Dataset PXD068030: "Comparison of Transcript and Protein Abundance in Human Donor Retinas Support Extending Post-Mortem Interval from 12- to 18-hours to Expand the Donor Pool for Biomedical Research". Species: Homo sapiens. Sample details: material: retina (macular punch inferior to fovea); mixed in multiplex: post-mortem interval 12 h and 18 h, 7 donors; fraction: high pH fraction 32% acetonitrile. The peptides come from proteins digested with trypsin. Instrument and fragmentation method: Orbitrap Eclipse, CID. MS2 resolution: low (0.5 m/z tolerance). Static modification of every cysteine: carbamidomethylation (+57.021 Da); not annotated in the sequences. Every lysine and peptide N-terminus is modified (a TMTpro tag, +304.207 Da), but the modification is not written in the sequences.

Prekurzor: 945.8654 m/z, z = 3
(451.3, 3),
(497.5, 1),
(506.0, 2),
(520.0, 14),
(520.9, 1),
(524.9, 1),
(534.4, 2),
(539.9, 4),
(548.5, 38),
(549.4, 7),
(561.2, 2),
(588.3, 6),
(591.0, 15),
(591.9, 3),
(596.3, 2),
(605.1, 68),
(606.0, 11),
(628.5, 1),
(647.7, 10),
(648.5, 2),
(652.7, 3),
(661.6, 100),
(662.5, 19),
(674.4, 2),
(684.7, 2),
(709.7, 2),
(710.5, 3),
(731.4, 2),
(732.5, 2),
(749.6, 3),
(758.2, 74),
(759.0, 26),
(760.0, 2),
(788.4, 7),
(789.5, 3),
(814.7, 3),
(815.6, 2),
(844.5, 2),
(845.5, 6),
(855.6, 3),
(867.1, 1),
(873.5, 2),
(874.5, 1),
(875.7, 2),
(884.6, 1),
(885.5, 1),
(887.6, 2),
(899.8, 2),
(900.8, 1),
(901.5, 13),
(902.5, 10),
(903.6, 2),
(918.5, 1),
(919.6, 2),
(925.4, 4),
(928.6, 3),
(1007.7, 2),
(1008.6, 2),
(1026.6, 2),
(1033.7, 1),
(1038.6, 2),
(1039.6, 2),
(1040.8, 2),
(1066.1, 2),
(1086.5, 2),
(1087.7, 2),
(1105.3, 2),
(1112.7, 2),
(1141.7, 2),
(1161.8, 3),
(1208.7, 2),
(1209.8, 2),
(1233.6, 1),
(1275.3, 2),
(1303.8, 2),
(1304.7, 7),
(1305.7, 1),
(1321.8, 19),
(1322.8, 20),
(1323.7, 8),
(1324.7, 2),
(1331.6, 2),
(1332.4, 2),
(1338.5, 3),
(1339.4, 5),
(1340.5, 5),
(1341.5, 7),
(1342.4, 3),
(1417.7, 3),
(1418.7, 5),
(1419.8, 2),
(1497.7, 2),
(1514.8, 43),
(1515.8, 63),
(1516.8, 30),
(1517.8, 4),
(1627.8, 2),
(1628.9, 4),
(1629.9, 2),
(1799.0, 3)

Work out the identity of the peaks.
| m/z | ion |
|---|---|
| 661.6 | b9++ |
| 758.2 | y13++ |
| 605.1 | b8++ |
| 1515.8 | b11 |
| 1514.8 | y13 |
| 548.5 | b7++ |
| 1516.8 | b11 M+1 |
| 1321.8 | b9 |
| 520.0 | b6++ |
| 901.5 | b5 |
| 1304.7 | b9-NH3 |
| 788.4 | b4 |
| 1418.7 | b10 |
| 789.5 | b4 M+1 |
| 1417.7 | y12 |
| 814.7 | y14++ |
| 1627.8 | y14 |
| 1208.7 | b8 |
| 1209.8 | b8 M+1 |
| 1038.6 | b6 |
| 1419.8 | b10 M+1 |
| 1305.7 | b9-NH3 M+1 |

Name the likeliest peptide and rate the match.
1. QQLNIHGLLPPSFNSQEIQVLR 0.99

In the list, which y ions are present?
y12, y13 and y14.

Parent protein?
NADP-dependent malic enzyme (ME1, P48163), residues 36 to 57.

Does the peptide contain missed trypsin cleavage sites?
Zero missed sites.